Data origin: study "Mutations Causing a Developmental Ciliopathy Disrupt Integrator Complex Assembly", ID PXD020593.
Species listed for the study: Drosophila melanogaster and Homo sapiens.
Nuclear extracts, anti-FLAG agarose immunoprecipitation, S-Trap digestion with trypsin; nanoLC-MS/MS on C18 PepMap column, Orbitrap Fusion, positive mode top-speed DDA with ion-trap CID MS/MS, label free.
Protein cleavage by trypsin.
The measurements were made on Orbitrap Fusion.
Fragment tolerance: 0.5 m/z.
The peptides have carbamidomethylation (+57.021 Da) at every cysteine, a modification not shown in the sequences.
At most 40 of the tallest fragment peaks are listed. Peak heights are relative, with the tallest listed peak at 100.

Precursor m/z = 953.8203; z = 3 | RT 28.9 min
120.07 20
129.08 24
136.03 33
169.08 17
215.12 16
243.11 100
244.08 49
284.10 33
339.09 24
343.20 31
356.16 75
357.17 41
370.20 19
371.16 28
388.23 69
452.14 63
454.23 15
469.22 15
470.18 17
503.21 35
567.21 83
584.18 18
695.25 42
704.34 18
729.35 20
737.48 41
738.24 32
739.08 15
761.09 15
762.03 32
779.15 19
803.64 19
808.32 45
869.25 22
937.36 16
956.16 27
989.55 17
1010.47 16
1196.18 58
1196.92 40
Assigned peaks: 244.08 -> y2 +PK | 357.17 -> y3 +L | 454.23 -> y4 +P | 729.35 -> y7 +SST | 762.03 -> y14²⁺ | 1196.18 -> y22²⁺ | 243.11 -> b2 +IE | 356.16 -> b3 +I | 469.22 -> b4 +L | 129.08 -> y1-H2O | 704.34 -> y13-H2O²⁺ | 215.12 -> a2 | 339.09 -> y3-H2O or b3-NH3 | 136.03 -> immonium Y
Candidate peptides:
#1 IEILPDALDELDPHSHTAYSSTPLPK 90%
PTMs: none; Precursor mass error: +1.8 ppm; Share of listed intensity explained: 39%; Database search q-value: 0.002; Protein's organism: Drosophila melanogaster